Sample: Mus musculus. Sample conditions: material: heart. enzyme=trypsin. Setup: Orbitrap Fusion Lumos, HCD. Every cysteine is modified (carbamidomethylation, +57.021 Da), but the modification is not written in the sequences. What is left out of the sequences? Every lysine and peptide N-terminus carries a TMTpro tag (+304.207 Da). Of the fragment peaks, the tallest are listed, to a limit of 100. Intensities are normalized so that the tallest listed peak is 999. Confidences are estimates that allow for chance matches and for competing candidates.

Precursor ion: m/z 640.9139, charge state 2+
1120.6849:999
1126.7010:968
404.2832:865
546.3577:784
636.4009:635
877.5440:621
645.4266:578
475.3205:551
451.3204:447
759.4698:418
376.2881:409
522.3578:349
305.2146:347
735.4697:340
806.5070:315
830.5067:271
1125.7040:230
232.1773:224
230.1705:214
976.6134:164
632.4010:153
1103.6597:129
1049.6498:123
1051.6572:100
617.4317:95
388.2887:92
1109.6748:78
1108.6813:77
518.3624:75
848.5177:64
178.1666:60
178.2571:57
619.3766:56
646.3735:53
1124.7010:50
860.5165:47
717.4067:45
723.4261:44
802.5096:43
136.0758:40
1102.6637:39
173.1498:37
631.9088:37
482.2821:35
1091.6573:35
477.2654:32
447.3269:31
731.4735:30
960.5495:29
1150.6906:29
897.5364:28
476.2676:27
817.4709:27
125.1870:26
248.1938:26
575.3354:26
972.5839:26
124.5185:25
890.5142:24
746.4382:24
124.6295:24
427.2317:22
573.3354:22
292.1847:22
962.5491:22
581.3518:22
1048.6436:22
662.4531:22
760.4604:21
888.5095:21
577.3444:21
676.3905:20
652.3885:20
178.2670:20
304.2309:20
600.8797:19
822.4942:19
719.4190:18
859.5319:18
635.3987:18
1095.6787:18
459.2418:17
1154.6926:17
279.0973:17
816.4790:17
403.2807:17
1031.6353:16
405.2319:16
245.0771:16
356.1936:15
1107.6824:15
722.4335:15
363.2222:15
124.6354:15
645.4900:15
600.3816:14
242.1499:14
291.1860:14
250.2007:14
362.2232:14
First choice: VAAVNAK (confident)
PTMs: only the fixed ones; Molecular formula: C45[13C]14H103N11[15N]4O15; Calculated monoisotopic mass: 1279.8109 Da; Share of listed intensity explained: 60%; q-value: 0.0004; Protein: Titin (Ttn, A2ASS6); Protein's organism: Mus musculus; Stretches of unproven order: none
Ion assignments: 451.3204 (y1 +K), 522.3578 (y2 +A), 636.4009 (y3 +N), 735.4697 (y4 +V), 806.5070 (y5 +A), 877.5440 (y6 +A), 404.2832 (b1 +V), 475.3205 (b2 +A), 546.3577 (b3 +A), 645.4266 (b4 +V), 759.4698 (b5 +N), 830.5067 (b6 +A), 619.3766 (y3-17), 860.5165 (y6-17), 376.2881 (a1), 447.3269 (a2), 518.3624 (a3), 617.4317 (a4), 731.4735 (a5), 802.5096 (a6), 631.9088 (prec-18^2), 632.4010 (prec-17^2), 242.1499 (internal-AAV), 356.1936 (internal-AAVN), 305.2146 (cleaved tag)